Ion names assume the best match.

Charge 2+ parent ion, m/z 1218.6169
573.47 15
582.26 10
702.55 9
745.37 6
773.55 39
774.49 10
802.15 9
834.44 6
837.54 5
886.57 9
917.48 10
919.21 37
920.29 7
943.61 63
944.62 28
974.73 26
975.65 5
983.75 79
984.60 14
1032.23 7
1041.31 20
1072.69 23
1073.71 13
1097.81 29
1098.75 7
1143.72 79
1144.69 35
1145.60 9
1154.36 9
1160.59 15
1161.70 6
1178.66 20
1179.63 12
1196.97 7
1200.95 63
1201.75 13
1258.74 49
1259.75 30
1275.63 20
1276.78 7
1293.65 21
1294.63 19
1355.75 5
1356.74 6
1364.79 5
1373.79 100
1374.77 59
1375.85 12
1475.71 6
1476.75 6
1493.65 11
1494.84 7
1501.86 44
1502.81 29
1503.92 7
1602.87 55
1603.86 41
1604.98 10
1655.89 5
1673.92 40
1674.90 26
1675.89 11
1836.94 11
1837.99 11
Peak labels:
mz,ion
573.47,y5
702.55,y6 +E
773.55,y7 +A
886.57,y8 +L
943.61,y9 +G
1072.69,y10 +E
1143.72,y11 +A
1258.74,y12 +D
1373.79,y13 +D
1501.86,y14 +K
1602.87,y15 +T
802.15,y15^2
1673.92,y16 +A
837.54,y16^2
1836.94,y17 +Y
919.21,y17^2
983.75,y18^2 +E
1041.31,y19^2 +D
1097.81,y20^2 +L
1154.36,y21^2 +I
834.44,b7
1178.66,b10 +TKD
1293.65,b11 +D
1364.79,b12 +A
1493.65,b13 +E
1355.75,y13-18
1356.74,y13-17
1655.89,y16-18
1032.23,y19-18^2
582.26,b5-18
745.37,b6-18
917.48,b8-18
1160.59,b10-18
1275.63,b11-18
1475.71,b13-18
1476.75,b13-17
974.73,y18-18^2 or b18-17^2
774.49,y7 M+1
944.62,y9 M+1
1073.71,y10 M+1
1144.69,y11 M+1
1179.63,b10 M+1
1259.75,y12 M+1
1276.78,b11-18 M+1
1294.63,b11 M+1
1374.77,y13 M+1
1494.84,b13 M+1
1502.81,y14 M+1
1603.86,y15 M+1
1674.90,y16 M+1
1837.99,y17 M+1
Putative peptide: EILDEYATKDDAEGLAETILAR
Confidence: highly likely, 90%
Modified residues: none | Formula: C105H170N26O40 | Share of listed intensity explained: 88% | Bond coverage: 17 of 21 | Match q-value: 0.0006 | Taxon: Butyrivibrio fibrisolvens | Measured neutral mass: 2435.219 Da | Residues whose order the peaks leave open: T18-R22

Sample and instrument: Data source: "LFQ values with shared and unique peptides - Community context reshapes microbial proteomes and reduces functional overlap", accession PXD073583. Cleavage enzyme: trypsin. Fragmented using CID. Low-resolution MS/MS; allow 0.5 m/z on fragment masses.